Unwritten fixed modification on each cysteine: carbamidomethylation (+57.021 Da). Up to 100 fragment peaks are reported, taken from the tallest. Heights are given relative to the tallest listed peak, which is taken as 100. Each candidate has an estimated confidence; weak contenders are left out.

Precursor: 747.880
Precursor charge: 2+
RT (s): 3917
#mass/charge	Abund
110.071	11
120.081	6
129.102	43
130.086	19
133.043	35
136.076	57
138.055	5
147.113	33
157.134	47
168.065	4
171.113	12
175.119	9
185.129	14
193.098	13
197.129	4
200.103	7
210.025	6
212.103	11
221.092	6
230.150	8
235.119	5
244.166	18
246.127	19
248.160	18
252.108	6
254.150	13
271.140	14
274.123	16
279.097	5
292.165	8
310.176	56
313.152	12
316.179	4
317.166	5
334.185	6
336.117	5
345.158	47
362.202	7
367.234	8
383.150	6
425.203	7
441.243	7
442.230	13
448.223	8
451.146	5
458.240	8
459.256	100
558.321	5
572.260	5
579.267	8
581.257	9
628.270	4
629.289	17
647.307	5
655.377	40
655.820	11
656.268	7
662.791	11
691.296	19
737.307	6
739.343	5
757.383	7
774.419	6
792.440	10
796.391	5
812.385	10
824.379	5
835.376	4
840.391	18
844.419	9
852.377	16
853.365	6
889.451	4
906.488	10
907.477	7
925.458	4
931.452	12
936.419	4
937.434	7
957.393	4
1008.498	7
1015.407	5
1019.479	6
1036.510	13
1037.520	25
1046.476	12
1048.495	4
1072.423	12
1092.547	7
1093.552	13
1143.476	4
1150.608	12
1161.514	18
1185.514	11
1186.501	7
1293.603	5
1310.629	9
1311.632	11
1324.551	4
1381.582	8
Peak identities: imm. H at 110.071 | y1-H2O at 129.102 | y1-NH3 at 130.086 | imm. C(cam) at 133.043 | y1 at 147.113 | a2 at 157.134 | b2 at 185.129 | internal PV at 197.129 | internal PN at 212.103 | y2-H2O at 230.150 | internal HP at 235.119 | internal IC-CO at 246.127 | y2 at 248.160 | internal NH at 252.108 | internal IC at 274.123 | internal PNT at 313.152 | a3 at 317.166 | internal HPV at 334.185 | b3 at 345.158 | y3 at 362.202 | internal MNH at 383.150 | y4-H2O at 441.243 | y4-NH3 at 442.230 | b4 at 458.240 | y4 at 459.256 | y5 at 558.321 | y11-NH3^2 at 647.307 | y6 at 655.377 | y11^2 at 655.820 | y7-H2O at 774.419 | y7 at 792.440 | a7 at 812.385 | b7 at 840.391 | y8-NH3 at 889.451 | y8 at 906.488 | b8 at 937.434 | b9-NH3 at 1019.479 | b9 at 1036.510 | y9 at 1037.520 | y10 at 1150.608 | y11-NH3 at 1293.603 | y11 at 1310.629 | y11+i at 1311.632
Peptide call: AICIMNHPVPNTK 0.99
PTMs: only the fixed ones
Elemental formula: C64H107N19O18S2
Calculated mass: 1493.7483 Da
Bonds covered: 11 of 12
Source protein: Rab GDP dissociation inhibitor (DPMN_121140, A0A9D4GSZ6)
Residues: 301-313
Observed mass: 1493.745 Da

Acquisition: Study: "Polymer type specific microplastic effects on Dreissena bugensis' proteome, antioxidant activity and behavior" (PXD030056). The sample under study is from Dreissena rostriformis bugensis. Conditions of this sample: material: digestive gland. The enzyme used for digestion was trypsin. Tandem mass spectra were obtained on Q Exactive HF-X.